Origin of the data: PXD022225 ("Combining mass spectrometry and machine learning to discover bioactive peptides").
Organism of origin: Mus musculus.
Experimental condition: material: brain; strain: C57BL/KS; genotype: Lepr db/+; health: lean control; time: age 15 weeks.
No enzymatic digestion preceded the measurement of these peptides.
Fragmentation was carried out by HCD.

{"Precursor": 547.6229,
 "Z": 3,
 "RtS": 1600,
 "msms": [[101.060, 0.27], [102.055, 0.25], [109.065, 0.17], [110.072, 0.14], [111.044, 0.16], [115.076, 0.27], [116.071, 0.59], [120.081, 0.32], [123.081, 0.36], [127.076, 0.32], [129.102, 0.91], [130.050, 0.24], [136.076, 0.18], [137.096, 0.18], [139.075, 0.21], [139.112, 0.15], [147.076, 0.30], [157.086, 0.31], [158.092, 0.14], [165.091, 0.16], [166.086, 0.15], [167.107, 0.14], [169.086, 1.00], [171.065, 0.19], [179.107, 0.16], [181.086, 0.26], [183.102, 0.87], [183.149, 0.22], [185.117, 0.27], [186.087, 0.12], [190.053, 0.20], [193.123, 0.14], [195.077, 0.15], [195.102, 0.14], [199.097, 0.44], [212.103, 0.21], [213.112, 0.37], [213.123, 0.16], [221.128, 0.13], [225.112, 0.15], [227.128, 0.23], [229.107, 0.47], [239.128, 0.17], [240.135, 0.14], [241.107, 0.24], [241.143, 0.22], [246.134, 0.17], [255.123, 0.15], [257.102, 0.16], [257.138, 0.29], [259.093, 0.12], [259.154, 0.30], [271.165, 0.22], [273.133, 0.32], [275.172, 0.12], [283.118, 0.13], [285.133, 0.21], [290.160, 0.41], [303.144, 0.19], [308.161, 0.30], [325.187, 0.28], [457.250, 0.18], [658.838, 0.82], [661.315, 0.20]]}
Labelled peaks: 147.076 y1, 275.172 y2, 661.315 y5, 658.838 y11++, 212.103 b2, 325.187 b3, 130.050 y1-NH3, 195.077 b2-NH3, 308.161 b3-NH3, 102.055 imm E
Best candidate: NPLPSKETIEQEKQ
Conf.: good, 90%
Mods: none | Elemental formula: C70H117N19O26 | Matched intensity: 17% | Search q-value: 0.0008 | Organism: Mus musculus